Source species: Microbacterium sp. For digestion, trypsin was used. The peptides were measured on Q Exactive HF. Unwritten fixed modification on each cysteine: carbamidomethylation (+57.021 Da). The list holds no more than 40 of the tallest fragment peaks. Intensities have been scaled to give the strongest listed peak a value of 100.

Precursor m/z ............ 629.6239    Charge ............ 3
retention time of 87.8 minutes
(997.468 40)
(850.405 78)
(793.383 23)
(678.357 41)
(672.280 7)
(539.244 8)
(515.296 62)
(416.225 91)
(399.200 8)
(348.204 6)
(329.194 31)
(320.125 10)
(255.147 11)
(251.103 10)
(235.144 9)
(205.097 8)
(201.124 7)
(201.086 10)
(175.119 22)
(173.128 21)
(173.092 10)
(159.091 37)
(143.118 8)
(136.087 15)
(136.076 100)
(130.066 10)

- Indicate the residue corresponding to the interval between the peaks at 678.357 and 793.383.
  Delta = 115.026; match: aspartate (D) (residue mass 115.027).

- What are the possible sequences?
  WSISDTAEFGDYVSGPR (confidence 99%)

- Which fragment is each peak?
  136.08 [Imm-Y], 159.09 [Imm-W], 173.09 [int(TA)], 173.13 [int(SI-CO)], 175.12 [y1], 201.09 [int(AE)], 201.12 [int(SI)], 205.10 [int(FG)], 255.15 [y2-NH3], 320.13 [int(FGD)], 329.19 [y3], 399.20 [y4-NH3], 416.23 [y4], 515.30 [y5], 678.36 [y6], 793.38 [y7], 850.41 [y8], 997.47 [y9]

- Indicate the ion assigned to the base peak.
  The identity of the m/z 136.076 peak is Imm-Y: the immonium ion of tyrosine.

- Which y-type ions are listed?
  y1, y3, y4, y5, y6, y7, y8 and y9.